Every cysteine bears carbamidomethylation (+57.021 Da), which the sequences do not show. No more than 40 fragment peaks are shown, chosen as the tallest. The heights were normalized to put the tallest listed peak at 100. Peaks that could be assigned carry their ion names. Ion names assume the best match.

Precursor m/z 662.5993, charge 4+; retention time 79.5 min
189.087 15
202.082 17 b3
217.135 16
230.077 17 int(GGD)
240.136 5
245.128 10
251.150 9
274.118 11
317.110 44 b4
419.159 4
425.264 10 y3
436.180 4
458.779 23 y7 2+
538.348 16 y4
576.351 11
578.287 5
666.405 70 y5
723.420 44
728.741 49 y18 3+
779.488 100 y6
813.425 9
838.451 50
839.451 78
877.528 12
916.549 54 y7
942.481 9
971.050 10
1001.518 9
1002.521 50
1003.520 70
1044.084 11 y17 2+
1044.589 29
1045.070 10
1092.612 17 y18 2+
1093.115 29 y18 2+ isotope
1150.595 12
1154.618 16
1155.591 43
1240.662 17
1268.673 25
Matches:
1. SGGDFPFLSRPDEVNLHLQLHLR (confidence 90%)
Modifications: none | Elemental formula: C119H183N35O34 | Error: +0.5 ppm | Matched intensity: 44% | Observed mass: 2646.368 Da

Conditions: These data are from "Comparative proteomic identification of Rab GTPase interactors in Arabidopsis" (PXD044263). The sample derives from Arabidopsis thaliana. Sample details: strain: Col-0; material: roots; treatment: naphthyl acetic acid; dose: 5 µM; time: 3 days after treatment (17 days growth); medium: 0.3x Murashige and Skoog, 1% sucrose, liquid; extract: anti-GFP co-immunoprecipitation of crosslinked microsomes. The peptides result from digestion with trypsin. Spectra were acquired on Q Exactive.